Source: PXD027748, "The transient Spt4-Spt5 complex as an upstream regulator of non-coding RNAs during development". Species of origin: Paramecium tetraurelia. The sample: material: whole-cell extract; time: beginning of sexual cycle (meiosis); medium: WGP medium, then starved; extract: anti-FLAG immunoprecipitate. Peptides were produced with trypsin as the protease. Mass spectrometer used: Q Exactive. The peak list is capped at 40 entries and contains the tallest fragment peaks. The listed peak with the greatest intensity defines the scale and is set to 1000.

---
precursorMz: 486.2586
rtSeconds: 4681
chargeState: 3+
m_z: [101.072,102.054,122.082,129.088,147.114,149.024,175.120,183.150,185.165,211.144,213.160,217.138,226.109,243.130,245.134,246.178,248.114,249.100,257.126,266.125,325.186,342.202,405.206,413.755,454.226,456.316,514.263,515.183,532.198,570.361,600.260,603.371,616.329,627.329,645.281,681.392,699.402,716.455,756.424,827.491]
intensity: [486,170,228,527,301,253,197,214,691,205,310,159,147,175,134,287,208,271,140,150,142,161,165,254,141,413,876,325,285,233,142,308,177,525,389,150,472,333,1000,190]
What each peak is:
a1	101.072
immonium E	102.054
y1	147.114
y2	246.178
b2-H2O	248.114
b2-NH3	249.100
b2	266.125
int(NPI)	325.186
int(IENP)	454.226
y4	456.316
b4	532.198
y5	570.361
b5	645.281
y6-H2O	681.392
y6	699.402
Leading candidate: QHYCIIENPIVK - very high, 99%
Calculated mass: 1455.7544 Da
Precursor mass error: -0.3 ppm
Matched intensity: 34%
Cleavages seen: 8 of 11
Measured neutral mass: 1455.754 Da